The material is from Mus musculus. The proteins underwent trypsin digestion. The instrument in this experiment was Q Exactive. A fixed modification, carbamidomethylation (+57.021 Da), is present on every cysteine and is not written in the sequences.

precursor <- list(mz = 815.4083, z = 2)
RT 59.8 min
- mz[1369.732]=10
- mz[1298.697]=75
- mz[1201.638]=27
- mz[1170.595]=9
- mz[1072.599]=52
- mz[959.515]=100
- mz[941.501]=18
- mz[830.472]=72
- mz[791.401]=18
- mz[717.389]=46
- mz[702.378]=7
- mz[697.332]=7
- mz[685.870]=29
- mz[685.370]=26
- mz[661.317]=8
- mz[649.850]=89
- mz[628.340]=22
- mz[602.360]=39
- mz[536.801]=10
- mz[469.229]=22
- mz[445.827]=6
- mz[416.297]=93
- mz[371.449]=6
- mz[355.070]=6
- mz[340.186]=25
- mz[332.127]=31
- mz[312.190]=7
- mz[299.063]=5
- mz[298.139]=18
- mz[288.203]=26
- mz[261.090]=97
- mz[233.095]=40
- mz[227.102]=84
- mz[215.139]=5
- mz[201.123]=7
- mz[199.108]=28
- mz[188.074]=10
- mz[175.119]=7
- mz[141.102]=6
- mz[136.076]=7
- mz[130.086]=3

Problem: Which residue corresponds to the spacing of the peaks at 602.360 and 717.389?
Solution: Measured gap 115.029 versus residue mass 115.027: a match to aspartate (D).

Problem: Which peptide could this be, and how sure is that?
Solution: MEAPEIELDADLRK [near certain]

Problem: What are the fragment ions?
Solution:
130.09 → y1-NH3
199.11 → internal PE-CO
227.10 → internal PE
233.10 → a2
261.09 → b2
298.14 → internal EAP
332.13 → b3
340.19 → internal PEI
416.30 → y3
469.23 → internal PEIE
536.80 → y9^2
602.36 → y5
649.85 → y11^2
685.37 → y12^2
685.87 → y12^2 13C
717.39 → y6
830.47 → y7
941.50 → y8-H2O
959.52 → y8
1072.60 → y9
1201.64 → y10
1298.70 → y11
1369.73 → y12

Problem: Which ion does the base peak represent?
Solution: m/z 959.515 represents y8, namely the last 8 residues (ELDADLRK), charge 1+.

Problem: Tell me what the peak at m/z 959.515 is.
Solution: m/z 959.515: y8, the last 8 residues (ELDADLRK), charge 1+.